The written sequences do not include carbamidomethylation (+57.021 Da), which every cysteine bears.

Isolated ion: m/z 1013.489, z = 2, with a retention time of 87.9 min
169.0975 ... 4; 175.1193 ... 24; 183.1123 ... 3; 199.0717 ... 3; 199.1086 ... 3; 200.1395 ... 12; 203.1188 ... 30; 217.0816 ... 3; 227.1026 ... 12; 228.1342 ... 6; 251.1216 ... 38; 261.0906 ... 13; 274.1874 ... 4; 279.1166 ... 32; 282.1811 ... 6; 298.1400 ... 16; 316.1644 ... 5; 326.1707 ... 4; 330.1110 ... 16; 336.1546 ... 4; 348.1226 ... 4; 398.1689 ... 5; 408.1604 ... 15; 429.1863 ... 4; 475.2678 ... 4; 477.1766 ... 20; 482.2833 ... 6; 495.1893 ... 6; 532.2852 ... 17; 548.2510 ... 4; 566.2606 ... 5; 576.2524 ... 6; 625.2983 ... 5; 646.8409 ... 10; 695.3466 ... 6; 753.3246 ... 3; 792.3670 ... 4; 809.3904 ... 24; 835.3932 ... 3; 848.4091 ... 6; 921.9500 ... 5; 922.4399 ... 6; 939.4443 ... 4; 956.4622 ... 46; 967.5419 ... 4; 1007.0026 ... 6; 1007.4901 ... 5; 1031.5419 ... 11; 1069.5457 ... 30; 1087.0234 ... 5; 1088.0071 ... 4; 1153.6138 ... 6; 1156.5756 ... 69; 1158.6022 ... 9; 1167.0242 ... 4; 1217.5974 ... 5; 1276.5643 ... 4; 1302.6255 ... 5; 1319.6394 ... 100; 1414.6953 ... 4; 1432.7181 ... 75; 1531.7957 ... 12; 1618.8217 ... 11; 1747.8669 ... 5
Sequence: FMESVIYSLFNYGSNVR
Estimated probability: 0.99
Cleavages seen: 14 of 16
Protein: Ras GTPase-activating-like protein IQGAP1 (DPMN_106592, A0A9D4K591)
Protein positions: 1123-1139
Species: Dreissena polymorpha
Stretches of unproven order: F1-M2, S14-N15
Annotated peaks:
y11 1319.6394
y12 1432.7181
y10 1156.5756
y8 956.4622
a2 251.1216
b2 279.1166
y9 1069.5457
y7 809.3904
y1 175.1193
b4-H2O 477.1766
y5 532.2852
internal-MES-H2O 330.1110
b3 408.1604
internal-ME 261.0906
y13 1531.7957
y14 1618.8217
y6 695.3466
b4 495.1893
b5-H2O 576.2524
y15 1747.8669
b10 1217.5974
y11-NH3 1302.6255
y7-NH3 792.3670
internal-MES 348.1226
y2 274.1874
y4 475.2678
internal-ES-H2O 199.0717
internal-ES 217.0816

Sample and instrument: The sample under study is from Dreissena polymorpha. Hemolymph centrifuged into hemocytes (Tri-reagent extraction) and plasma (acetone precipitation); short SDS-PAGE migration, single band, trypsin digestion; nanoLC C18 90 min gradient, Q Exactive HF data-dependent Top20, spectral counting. Enzyme used for proteolysis: trypsin. Instrument = Q Exactive HF.